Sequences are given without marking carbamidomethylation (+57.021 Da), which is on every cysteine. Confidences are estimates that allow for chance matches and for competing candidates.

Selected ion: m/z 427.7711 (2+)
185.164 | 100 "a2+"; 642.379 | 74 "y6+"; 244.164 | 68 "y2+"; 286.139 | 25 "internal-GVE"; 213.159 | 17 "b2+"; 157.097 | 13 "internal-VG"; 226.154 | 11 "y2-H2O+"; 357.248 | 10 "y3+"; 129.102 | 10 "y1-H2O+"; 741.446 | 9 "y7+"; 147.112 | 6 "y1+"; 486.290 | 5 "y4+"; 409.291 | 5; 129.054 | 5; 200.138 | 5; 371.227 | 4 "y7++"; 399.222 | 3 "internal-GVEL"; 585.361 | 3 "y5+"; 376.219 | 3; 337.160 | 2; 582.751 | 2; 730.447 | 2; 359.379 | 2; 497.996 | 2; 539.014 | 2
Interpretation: LVGVELPK (very high)
Calculated monoisotopic mass: 853.5273 Da
Error: +0.4 ppm
Matched intensity: 92%
From protein: HBHA-like protein (MSMEG_0919, Q3I5Q7)
Protein positions: 165-172
Measured neutral mass: 853.528 Da
Order not shown by the fragments: none

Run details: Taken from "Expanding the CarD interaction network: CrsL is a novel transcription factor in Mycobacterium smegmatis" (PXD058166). The sample was sourced from Mycolicibacterium smegmatis. Sample details: material: cells; genotype: CarD-FLAG; treatment: anhydrotetracycline induction; dose: 1 ng/mL anhydrotetracycline; time: exponential phase (6 h); medium: Middlebrook 7H9 with 0.2% glycerol and 0.05% Tween 80; extract: anti-FLAG immunoprecipitation eluate. Digestion enzyme: trypsin. MS2 spectra: HCD, acquired on Orbitrap Fusion Lumos.